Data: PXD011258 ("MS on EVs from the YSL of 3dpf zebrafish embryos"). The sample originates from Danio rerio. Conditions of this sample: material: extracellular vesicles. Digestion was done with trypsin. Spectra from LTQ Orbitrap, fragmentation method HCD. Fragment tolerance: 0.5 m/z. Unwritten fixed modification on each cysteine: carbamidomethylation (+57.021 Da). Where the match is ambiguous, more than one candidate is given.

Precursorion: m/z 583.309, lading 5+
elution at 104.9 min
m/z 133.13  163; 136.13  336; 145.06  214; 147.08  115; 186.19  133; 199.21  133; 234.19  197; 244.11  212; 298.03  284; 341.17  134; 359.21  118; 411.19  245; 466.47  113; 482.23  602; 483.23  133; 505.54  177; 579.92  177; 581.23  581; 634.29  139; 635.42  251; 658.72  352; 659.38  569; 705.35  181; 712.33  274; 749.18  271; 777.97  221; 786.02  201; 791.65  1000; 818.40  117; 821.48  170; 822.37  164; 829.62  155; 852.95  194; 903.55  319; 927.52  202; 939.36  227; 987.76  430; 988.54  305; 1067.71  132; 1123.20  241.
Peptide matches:
  HCIAVPTCPAELLRPIHEIATEAVSK (probable, 90%)
Modified residues: only the fixed ones; Share of listed intensity explained: 44%; Bond coverage: 12 of 25; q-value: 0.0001; Protein: Vitellogenin 4 precursor (vtg4, A0A8M1NAN4); Taxon: Danio rerio
Annotated peaks:
147.08	y1 +K
234.19	y2 +S
634.29	y6
705.35	y7 +A
818.40	y8 +I
903.55	y16^2
987.76	y18^2 +PA
658.72	y18^3
1067.71	y19^2 +C
712.33	y19^3
298.03	b2 +HC
411.19	b3 +I
482.23	b4 +A
581.23	b5 +V
939.36	b8 +PTC
579.92	parent-H2O^5
483.23	b4 13C